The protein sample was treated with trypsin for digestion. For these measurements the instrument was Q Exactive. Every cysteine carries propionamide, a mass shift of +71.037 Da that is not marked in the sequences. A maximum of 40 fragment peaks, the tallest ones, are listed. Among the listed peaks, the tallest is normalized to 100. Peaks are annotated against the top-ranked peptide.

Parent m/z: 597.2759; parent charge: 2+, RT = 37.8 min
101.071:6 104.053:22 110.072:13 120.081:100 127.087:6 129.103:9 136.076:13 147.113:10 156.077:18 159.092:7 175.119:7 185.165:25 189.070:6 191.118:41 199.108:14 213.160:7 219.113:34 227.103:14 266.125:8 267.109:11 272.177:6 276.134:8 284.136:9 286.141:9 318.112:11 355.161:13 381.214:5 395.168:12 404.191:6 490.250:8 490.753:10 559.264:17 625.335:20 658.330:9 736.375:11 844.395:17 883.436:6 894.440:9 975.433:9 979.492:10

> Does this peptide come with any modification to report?
No.

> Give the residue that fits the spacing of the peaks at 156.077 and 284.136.
Taking the difference yields 128.059, in agreement with glutamine (Q), residue mass 128.059.

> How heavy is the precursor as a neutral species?
The m/z less the proton mass (1.00728), all multiplied by 2, is 1192.537 Da.

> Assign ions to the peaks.
156.077 is y1 +H, 284.136 is y2 +Q, 559.264 is y4 +FQ, 658.330 is y5 +V, 844.395 is y7 +GE, 975.433 is y8 +M, 219.113 is b2 +FA, 266.125 is y2-H2O, 267.109 is y2-NH3, 395.168 is y3-NH3, 191.118 is a2, 189.070 is internal MG, 276.134 is internal FQ, 286.141 is internal GEV, 318.112 is internal MGE, 404.191 is internal FQQ, 101.071 is Q immonium, 104.053 is M immonium, 110.072 is H immonium, 120.081 is F immonium

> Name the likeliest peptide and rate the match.
FAMGEVFQQH
How sure: firm
Other candidates: none